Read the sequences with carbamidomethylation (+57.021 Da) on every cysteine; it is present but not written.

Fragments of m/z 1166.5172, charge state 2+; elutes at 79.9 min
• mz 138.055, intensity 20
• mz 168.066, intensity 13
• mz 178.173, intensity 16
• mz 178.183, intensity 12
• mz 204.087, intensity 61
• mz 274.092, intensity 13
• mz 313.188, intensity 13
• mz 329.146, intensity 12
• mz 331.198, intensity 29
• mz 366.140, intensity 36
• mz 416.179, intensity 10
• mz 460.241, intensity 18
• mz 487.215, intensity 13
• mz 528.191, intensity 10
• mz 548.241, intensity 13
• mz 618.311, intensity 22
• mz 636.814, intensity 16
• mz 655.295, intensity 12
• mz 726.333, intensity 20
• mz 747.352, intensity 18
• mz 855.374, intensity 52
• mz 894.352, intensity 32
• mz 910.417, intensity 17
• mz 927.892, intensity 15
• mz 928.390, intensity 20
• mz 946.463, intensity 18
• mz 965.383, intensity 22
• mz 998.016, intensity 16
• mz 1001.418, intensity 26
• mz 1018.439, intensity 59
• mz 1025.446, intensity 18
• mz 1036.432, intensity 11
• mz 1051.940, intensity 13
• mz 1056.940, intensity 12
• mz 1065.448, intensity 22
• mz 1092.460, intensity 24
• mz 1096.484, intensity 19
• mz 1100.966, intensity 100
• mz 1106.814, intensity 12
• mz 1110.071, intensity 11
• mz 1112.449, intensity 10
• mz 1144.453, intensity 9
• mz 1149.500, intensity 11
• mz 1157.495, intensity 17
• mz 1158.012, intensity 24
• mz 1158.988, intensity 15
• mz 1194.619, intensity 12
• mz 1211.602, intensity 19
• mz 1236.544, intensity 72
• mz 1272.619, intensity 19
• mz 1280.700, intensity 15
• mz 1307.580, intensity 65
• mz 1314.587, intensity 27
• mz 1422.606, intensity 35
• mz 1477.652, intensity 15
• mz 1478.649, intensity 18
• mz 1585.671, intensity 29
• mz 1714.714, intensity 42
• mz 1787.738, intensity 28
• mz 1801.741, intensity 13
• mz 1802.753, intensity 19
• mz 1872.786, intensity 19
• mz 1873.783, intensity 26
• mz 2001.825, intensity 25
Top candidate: HFANANAEYFAADYESAEQAL
Match probability: 99%
Mods: none
Chemical formula: C104H142N26O36
Calculated monoisotopic mass: 2331.0080 Da
Cleavages seen: 14 of 20
Observed mass: 2331.020 Da
Specificity: one end was not made by the enzyme
Fragment matches:
• mz 138.055, intensity 20, id none
• mz 168.066, intensity 13, id none
• mz 178.173, intensity 16, id none
• mz 178.183, intensity 12, id none
• mz 204.087, intensity 61, id none
• mz 274.092, intensity 13, id none
• mz 313.188, intensity 13, id y(3)-H2O
• mz 329.146, intensity 12, id int AEQ
• mz 331.198, intensity 29, id y(3)
• mz 366.140, intensity 36, id none
• mz 416.179, intensity 10, id int SAEQ
• mz 460.241, intensity 18, id y(4)
• mz 487.215, intensity 13, id none
• mz 528.191, intensity 10, id none
• mz 548.241, intensity 13, id none
• mz 618.311, intensity 22, id y(6)
• mz 636.814, intensity 16, id none
• mz 655.295, intensity 12, id b(6)
• mz 726.333, intensity 20, id b(7)
• mz 747.352, intensity 18, id y(7)
• mz 855.374, intensity 52, id b(8)
• mz 894.352, intensity 32, id none
• mz 910.417, intensity 17, id y(8)
• mz 927.892, intensity 15, id b(17)-H2O++
• mz 928.390, intensity 20, id b(17)-NH3++
• mz 946.463, intensity 18, id none
• mz 965.383, intensity 22, id none
• mz 998.016, intensity 16, id none
• mz 1001.418, intensity 26, id b(18)++
• mz 1018.439, intensity 59, id b(9)
• mz 1025.446, intensity 18, id y(9)
• mz 1036.432, intensity 11, id none
• mz 1051.940, intensity 13, id none
• mz 1056.940, intensity 12, id b(19)-NH3++
• mz 1065.448, intensity 22, id b(19)++
• mz 1092.460, intensity 24, id b(20)-NH3++
• mz 1096.484, intensity 19, id y(10)
• mz 1100.966, intensity 100, id b(20)++
• mz 1106.814, intensity 12, id none
• mz 1110.071, intensity 11, id none
• mz 1112.449, intensity 10, id none
• mz 1144.453, intensity 9, id none
• mz 1149.500, intensity 11, id y(11)-H2O
• mz 1157.495, intensity 17, id none
• mz 1158.012, intensity 24, id none
• mz 1158.988, intensity 15, id none
• mz 1194.619, intensity 12, id none
• mz 1211.602, intensity 19, id none
• mz 1236.544, intensity 72, id b(11)
• mz 1272.619, intensity 19, id none
• mz 1280.700, intensity 15, id none
• mz 1307.580, intensity 65, id b(12)
• mz 1314.587, intensity 27, id y(12)
• mz 1422.606, intensity 35, id b(13)
• mz 1477.652, intensity 15, id y(13)
• mz 1478.649, intensity 18, id y(13) isotope
• mz 1585.671, intensity 29, id b(14)
• mz 1714.714, intensity 42, id b(15)
• mz 1787.738, intensity 28, id none
• mz 1801.741, intensity 13, id b(16)
• mz 1802.753, intensity 19, id b(16) isotope
• mz 1872.786, intensity 19, id b(17)
• mz 1873.783, intensity 26, id b(17) isotope
• mz 2001.825, intensity 25, id b(18)

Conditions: Cleaved with trypsin. MS2 spectra: HCD, acquired on Orbitrap Fusion Lumos.